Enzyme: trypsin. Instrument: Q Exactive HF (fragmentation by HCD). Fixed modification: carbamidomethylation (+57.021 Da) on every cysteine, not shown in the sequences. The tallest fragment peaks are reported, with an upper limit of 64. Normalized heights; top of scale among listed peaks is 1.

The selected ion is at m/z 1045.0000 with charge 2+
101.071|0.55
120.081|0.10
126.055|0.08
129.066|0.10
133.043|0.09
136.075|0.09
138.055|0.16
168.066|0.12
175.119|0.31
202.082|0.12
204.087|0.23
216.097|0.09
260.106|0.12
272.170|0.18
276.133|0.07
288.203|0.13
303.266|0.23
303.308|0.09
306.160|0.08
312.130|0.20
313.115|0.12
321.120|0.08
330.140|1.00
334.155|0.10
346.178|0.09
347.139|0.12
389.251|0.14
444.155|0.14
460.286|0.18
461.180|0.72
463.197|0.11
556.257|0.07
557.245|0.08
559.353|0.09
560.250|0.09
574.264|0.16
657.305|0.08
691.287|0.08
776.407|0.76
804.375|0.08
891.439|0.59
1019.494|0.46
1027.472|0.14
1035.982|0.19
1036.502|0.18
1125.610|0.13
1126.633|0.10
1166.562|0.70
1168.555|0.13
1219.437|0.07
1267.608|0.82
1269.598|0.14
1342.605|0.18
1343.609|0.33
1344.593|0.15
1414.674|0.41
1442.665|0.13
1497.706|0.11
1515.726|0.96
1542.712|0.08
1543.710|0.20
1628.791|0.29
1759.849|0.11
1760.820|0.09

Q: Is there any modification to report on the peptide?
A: Yes. On the peptide: deamidation on N11.

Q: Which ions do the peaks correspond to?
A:
101.071 immonium Q
120.081 immonium F
133.043 immonium C(cam)
175.119 y(1)
202.082 b(2)
216.097 int(SQ)
260.106 int(QM)
276.133 int(FQ)
288.203 y(2)
312.130 b(3)-H2O
313.115 b(3)-NH3
330.140 b(3)
346.178 int(MIT)
347.139 int(SQM)
389.251 y(3)
444.155 b(4)-NH3
460.286 y(4)
461.180 b(4)
556.257 b(5)-H2O
559.353 y(5)
574.264 b(5)
657.305 b(6)-H2O
776.407 y(7)
804.375 b(7)-H2O
891.439 y(8)
1019.494 y(9)
1035.982 precursor-H2O++
1166.562 y(10)
1267.608 y(11)
1414.674 y(12)
1497.706 y(13)-H2O
1515.726 y(13)
1759.849 y(15)

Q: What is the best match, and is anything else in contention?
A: NSQMITFTFQN[+0.9840]GCVATLR
Confidence: very high, 99%

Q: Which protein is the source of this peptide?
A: Glucose 1,6-bisphosphate synthase (PGM2L1, Q6PCE3), residues 551 to 568.

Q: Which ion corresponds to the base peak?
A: m/z 330.140 is labelled b(3), which refers to the first 3 residues (NSQ), charge 1+.

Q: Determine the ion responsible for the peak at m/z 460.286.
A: mz=460.286; ion=y(4); description=the last 4 residues (ATLR), charge 1+